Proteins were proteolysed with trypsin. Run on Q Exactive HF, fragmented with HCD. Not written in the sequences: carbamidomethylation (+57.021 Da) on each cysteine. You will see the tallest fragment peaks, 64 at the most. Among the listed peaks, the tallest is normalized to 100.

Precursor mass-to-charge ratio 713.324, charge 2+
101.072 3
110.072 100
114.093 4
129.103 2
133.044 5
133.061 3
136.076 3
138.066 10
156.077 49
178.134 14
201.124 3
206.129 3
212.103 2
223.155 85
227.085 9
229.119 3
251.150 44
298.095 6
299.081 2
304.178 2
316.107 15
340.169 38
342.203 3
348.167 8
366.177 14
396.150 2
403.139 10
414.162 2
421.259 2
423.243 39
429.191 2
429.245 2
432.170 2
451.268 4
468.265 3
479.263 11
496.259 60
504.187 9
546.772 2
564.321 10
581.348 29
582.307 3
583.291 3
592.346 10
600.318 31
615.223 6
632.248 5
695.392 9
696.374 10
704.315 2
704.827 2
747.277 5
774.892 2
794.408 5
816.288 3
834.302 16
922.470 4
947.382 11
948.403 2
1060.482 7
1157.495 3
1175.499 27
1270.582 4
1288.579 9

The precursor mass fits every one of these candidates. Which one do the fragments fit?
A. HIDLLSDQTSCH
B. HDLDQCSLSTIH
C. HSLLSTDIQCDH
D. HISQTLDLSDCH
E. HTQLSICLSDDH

A: HIDLLSDQTSCH. In terms of matched b and y ions, the counts are 18 for A, 6 for B, 4 for C, 6 for D and 3 for E.

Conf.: almost certain, 99%
Assigned peaks:
| m/z | ion |
|---|---|
| 101.072 | Imm-Q |
| 110.072 | Imm-H |
| 133.044 | Imm-C(cam) |
| 138.066 | y1-H2O |
| 156.077 | y1 |
| 201.124 | int LS |
| 223.155 | a2 |
| 229.119 | int ID |
| 251.150 | b2 |
| 298.095 | y2-H2O |
| 316.107 | y2 |
| 342.203 | int IDL |
| 348.167 | b3-H2O |
| 366.177 | b3 |
| 403.139 | y3 |
| 432.170 | int SDQT |
| 451.268 | a4 |
| 479.263 | b4 |
| 504.187 | y4 |
| 546.772 | b10-H2O 2+ |
| 592.346 | b5 |
| 615.223 | y5-NH3 |
| 632.248 | y5 |
| 704.315 | precursor-H2O 2+ |
| 747.277 | y6 |
| 794.408 | b7 |
| 816.288 | y7-H2O |
| 834.302 | y7 |
| 922.470 | b8 |
| 947.382 | y8 |
| 1060.482 | y9 |
| 1157.495 | y10-H2O |
| 1175.499 | y10 |
| 1270.582 | b11 |
| 1288.579 | y11 |